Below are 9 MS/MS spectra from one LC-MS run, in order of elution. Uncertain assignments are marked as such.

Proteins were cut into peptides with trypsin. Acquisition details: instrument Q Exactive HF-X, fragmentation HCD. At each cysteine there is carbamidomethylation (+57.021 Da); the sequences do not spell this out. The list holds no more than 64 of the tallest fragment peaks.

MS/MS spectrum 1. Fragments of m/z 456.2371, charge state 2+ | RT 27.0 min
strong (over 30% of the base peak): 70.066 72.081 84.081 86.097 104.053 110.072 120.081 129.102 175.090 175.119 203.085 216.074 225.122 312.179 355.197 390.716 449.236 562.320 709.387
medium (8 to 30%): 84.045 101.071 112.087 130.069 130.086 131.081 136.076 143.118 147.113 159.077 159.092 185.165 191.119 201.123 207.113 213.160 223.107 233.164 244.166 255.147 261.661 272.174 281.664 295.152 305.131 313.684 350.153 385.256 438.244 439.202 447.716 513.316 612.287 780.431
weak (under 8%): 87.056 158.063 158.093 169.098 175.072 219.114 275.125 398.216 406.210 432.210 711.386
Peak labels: {"y1": 147.113, "y5": 562.320, "y5^2": 281.664, "y6": 709.387, "y6^2": 355.197, "y7": 780.431, "y7^2": 390.716, "b2": 203.085, "b3": 350.153, "y1-H2O": 129.102, "y1-NH3": 130.086, "a2": 175.090, "immonium K-NH3": 84.081, "immonium M": 104.053, "immonium F": 120.081}
Sequence: MAFKD[+14.0157]TGK
Confidence: more likely than not, 75%
Other contenders: MAFK[+14.0157]DTGK (less likely, 10%)
Same sequence; the site is what is uncertain.

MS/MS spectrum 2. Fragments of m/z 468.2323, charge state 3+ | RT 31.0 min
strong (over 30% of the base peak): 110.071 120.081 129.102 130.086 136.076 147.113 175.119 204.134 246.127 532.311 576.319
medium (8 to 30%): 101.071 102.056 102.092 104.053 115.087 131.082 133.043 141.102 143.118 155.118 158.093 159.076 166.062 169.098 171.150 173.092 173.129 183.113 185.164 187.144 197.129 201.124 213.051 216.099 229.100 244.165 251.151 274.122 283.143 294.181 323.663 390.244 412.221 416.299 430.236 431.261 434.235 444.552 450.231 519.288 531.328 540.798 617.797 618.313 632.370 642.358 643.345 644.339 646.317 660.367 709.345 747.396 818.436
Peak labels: {"y1": 175.119, "y3": 390.244, "y4": 519.288, "y6": 747.396, "y7": 818.436, "y11^2": 617.797, "y12^3": 444.552, "b2": 169.098, "y1-NH3": 158.093, "a2": 141.102, "immonium E": 102.056}
Sequence: APSAEEAD[+14.0157]VESKR
Confidence: less likely, 25%
Other contenders: APSAEEADVE[+14.0157]SKR (less likely, 10%)
Same sequence; the site is what is uncertain.

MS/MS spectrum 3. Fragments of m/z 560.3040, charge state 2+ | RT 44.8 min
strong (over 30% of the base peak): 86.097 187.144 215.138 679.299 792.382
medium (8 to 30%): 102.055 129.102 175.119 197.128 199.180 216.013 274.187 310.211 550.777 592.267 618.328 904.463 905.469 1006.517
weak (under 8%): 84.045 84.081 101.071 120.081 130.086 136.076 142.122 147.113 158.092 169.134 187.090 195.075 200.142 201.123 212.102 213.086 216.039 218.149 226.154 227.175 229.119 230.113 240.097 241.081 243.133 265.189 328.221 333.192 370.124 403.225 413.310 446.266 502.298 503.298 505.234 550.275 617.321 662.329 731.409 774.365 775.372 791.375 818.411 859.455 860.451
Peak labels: {"y1": 147.113, "y2": 218.149, "y4": 446.266, "y6": 662.329, "y7": 791.375, "y8": 904.463, "b2": 215.138, "b3": 328.221, "y1-H2O": 129.102, "y1-NH3": 130.086, "y2-NH3": 201.123, "b2-H2O": 197.128, "b3-H2O": 310.211, "a2": 187.144, "internal LI-CO": 199.180, "internal LI": 227.175, "internal EV": 229.119, "internal IE": 243.133, "immonium E-H2O": 84.045, "immonium K-NH3": 84.081, "immonium L/I": 86.097, "immonium E": 102.055, "y7 M+1": 792.382, "y8 M+1": 905.469}
Sequence: TLIETDEVAK with an M+1 precursor
Confidence: almost certain, 99%
Other contenders: none
PTMs: none
Residues the ladder does not order: T1-L2, T5-D6, E7-V8

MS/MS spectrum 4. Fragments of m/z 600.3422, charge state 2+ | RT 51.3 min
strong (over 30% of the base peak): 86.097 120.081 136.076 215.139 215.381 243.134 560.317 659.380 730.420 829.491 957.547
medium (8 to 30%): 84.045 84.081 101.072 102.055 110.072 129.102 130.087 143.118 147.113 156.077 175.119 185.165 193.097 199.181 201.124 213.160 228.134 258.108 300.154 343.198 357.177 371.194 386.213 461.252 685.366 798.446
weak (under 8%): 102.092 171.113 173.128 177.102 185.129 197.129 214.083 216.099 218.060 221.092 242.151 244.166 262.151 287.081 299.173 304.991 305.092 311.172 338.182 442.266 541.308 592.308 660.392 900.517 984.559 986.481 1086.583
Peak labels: none made
Sequence: not identified

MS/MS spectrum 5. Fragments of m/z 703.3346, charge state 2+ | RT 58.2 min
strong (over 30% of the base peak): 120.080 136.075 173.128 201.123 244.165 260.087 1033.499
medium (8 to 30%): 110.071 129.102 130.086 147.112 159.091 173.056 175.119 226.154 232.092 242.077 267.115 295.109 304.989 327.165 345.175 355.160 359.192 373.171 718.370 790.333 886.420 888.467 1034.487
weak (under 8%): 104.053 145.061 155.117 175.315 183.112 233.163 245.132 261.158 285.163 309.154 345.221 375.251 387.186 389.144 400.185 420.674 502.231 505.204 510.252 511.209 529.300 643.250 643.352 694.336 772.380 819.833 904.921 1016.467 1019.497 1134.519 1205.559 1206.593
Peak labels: {"y1": 147.112, "y2": 244.165, "y3": 359.192, "y5": 529.300, "y7": 772.380, "y8": 886.420, "y9": 1033.499, "b2": 173.056, "b3": 260.087, "b4": 373.171, "y1-H2O": 129.102, "y1-NH3": 130.086, "y2-H2O": 226.154, "y9-NH3": 1016.467, "b3-H2O": 242.077, "b4-H2O": 355.160, "b5-H2O": 502.231, "a2": 145.061, "a3": 232.092, "a4": 345.175, "precursor-H2O^2": 694.336, "internal SI-CO": 173.128, "internal SI-H2O": 183.112, "internal SI": 201.123, "internal IF-CO": 233.163, "internal IF": 261.158, "internal FNQN[+0.9840]": 505.204, "immonium F": 120.080}
Sequence: DGSIFNQN[+0.9840]GIDPK
Confidence: highly likely, 90%
Other contenders: DGSIFNQ[+0.9840]NGIDPK (less likely, 10%)
Same sequence; the site is what is uncertain.
PTMs: deamidation on N8
Residues the ladder does not order: D1-G2, Q7-N8, G9-I10

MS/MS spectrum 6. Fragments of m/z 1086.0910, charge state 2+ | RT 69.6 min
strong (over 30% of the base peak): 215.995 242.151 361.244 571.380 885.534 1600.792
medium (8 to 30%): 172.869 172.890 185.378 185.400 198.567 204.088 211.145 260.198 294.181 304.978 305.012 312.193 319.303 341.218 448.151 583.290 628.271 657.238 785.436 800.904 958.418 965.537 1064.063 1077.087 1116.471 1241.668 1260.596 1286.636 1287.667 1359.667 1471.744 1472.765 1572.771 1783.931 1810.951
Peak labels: {"y2": 260.198, "y3": 361.244, "y5": 571.380, "y12": 1286.636, "b2": 242.151, "b3": 341.218, "b7": 885.534, "b11": 1241.668, "b13": 1471.744, "b14": 1600.792, "b14^2": 800.904, "b16": 1810.951, "precursor-H2O^2": 1077.087, "internal PI": 211.145, "internal PIT-H2O": 294.181, "internal PIT": 312.193}
Sequence: IQVFLQRPGSDTEEPITLK
Confidence: highly likely, 90%
Other contenders: none
PTMs: none
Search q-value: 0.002
Residues the ladder does not order: I1-Q2, F4-R7, P8-D11, T12-E13, P15-I16, L18-K19

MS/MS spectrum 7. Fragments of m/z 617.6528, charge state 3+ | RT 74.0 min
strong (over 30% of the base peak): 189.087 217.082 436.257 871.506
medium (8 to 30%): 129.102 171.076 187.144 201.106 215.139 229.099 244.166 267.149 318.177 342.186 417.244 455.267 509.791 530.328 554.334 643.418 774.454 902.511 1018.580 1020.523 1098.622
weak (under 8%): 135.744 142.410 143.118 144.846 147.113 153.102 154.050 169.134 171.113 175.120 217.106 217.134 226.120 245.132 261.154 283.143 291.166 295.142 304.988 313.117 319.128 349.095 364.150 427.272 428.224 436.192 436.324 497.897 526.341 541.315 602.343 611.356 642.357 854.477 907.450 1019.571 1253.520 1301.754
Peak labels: {"y1": 147.113, "y3": 291.166, "y4": 428.224, "y5": 541.315, "y6": 642.357, "y8": 902.511, "y10": 1098.622, "b2": 295.142, "y1-H2O": 129.102, "a2": 267.149}
Sequence: FFGGTN[+0.9840]QPVFLTIHGSK
Confidence: more likely than not, 75%
Other contenders: FFGGTNQ[+0.9840]PVFLTIHGSK (less likely, 15%)

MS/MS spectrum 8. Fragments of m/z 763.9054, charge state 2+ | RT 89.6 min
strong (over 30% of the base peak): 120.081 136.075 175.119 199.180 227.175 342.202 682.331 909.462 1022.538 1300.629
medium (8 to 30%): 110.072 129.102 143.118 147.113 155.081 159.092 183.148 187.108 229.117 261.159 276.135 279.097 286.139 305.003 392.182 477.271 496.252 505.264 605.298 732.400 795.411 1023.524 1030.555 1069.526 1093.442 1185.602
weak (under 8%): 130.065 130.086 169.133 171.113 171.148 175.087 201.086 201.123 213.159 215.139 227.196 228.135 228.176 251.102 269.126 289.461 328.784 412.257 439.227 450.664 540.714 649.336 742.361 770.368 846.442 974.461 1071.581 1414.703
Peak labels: {"y1": 175.119, "y3": 439.227, "y4": 496.252, "y5": 682.331, "y6": 795.411, "y7": 909.462, "y8": 1022.538, "y9": 1185.602, "y10": 1300.629, "b2": 227.175, "b3": 342.202, "b4": 505.264, "b6": 732.400, "a2": 199.180, "a4": 477.271, "internal ID-CO": 201.123, "internal LN": 228.135, "internal ID": 229.117, "internal DY-CO": 251.102, "internal DY": 279.097, "internal IDY": 392.182, "immonium Y": 136.075, "immonium W": 159.092}
Sequence: IIDYLNIWGYTR
Confidence: more likely than not, 75%
Other contenders: none

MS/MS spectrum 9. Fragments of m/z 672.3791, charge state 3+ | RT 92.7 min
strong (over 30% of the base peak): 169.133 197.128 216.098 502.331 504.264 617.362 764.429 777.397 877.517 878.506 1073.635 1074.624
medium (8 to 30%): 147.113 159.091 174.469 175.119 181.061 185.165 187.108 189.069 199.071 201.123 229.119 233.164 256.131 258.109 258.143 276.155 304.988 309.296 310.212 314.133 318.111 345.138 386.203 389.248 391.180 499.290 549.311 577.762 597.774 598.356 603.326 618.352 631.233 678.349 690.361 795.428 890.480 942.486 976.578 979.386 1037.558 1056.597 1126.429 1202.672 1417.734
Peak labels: {"y3": 389.248, "y4": 502.331, "y5": 617.362, "y6": 764.429, "y7": 877.517, "y8": 976.578, "y9": 1073.635, "y10": 1202.672, "b2": 216.098, "b4": 386.203, "b5": 499.290, "b6": 598.356, "b9": 942.486, "y9-NH3": 1056.597, "b2-NH3": 199.071, "b8-H2O": 795.428, "internal PV-CO": 169.133, "internal VS": 187.108, "internal PV": 197.128, "internal LS": 201.123, "internal DL": 229.119, "internal QE": 258.109, "internal PVL": 310.212, "internal SQE": 345.138}
Sequence: SQIGIVSQEPVLFDLSIR[+14.0157]
Confidence: about even, 40%
Other contenders: SQIGIVSQEPVLFD[+14.0157]LSIR (less likely, 10%)
Same sequence; the site is what is uncertain.